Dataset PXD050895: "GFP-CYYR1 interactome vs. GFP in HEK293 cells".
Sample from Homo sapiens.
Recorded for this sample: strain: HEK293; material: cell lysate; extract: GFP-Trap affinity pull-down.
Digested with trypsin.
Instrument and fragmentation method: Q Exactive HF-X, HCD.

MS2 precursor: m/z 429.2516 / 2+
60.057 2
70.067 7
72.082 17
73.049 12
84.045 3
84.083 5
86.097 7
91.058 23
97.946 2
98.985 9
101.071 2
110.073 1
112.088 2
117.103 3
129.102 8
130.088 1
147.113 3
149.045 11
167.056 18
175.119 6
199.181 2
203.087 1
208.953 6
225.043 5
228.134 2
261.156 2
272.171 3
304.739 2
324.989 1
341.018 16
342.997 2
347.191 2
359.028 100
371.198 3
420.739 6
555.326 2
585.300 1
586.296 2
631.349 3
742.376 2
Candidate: RVEGLQR
Probability correct: 80%
Not ruled out: RVIQEGR (confidence 10%)
The evidence is split between these peptides.
What each peak is, assuming the first:
mz,ion
72.082,imm V
86.097,imm L/I
420.739,p-NH3(2+)
175.119,y1
84.045,imm E-H2O
101.071,imm Q
555.326,b5
112.088,imm R-NH3
585.300,y5-NH3